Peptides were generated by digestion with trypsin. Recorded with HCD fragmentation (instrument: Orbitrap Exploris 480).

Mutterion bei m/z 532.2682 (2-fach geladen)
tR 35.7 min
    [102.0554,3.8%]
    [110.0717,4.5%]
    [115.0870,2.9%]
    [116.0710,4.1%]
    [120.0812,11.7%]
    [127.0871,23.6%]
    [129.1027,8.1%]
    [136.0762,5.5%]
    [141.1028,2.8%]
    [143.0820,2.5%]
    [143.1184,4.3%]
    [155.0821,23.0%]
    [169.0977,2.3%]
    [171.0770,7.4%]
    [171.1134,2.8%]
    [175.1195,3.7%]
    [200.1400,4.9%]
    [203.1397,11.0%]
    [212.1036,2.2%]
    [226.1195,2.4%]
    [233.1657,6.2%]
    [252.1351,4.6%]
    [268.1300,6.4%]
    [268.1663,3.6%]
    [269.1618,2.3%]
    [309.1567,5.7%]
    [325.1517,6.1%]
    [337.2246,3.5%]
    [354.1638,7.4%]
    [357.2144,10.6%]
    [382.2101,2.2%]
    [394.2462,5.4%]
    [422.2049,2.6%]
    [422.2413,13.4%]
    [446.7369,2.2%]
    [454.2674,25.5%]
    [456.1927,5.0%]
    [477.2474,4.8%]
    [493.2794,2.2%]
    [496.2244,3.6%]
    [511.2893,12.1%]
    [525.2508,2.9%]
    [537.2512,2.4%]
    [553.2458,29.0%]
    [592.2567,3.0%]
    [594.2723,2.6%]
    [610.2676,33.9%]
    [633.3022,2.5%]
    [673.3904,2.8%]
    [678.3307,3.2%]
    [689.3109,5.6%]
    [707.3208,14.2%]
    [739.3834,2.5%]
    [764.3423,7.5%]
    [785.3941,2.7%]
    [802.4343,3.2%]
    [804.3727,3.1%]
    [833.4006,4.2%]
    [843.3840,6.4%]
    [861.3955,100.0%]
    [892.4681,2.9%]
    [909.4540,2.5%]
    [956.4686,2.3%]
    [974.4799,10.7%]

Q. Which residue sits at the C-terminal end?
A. Alanine [A].

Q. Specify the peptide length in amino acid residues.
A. A total of 12 residues.

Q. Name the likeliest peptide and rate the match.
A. GPP[+15.9949]GPMGPPGLA
Conf.: 98%
Next best: -

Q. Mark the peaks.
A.
* 127.09 = a2
* 143.08 = int(P[+15.9949]G-CO)
* 143.12 = int(GL-CO)
* 155.08 = b2
* 171.08 = int(P[+15.9949]G)
* 171.11 = int(GL)
* 203.14 = y2
* 252.14 = int(GPP)
* 268.13 = b3
* 268.17 = int(PGL)
* 309.16 = int(GPPG)
* 325.15 = b4
* 357.21 = y4
* 422.20 = b5
* 454.27 = y5
* 456.19 = int(P[+15.9949]GPMG)
* 496.22 = int(PP[+15.9949]GPM)
* 511.29 = y6
* 525.25 = a6
* 537.25 = int(PMGPPG)
* 553.25 = b6
* 592.26 = b7-H2O
* 610.27 = b7
* 689.31 = b8-H2O
* 707.32 = b8
* 739.38 = y8
* 804.37 = b9
* 833.40 = a10
* 843.38 = b10-H2O
* 861.40 = b10
* 909.45 = y10
* 956.47 = b11-H2O
* 974.48 = b11

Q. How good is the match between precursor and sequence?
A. That is an error of +4.7 ppm, since the calculated m/z is 532.2657.

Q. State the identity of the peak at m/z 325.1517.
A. m/z 325.1517 is b4: the first 4 residues (GPPG), charge 1+.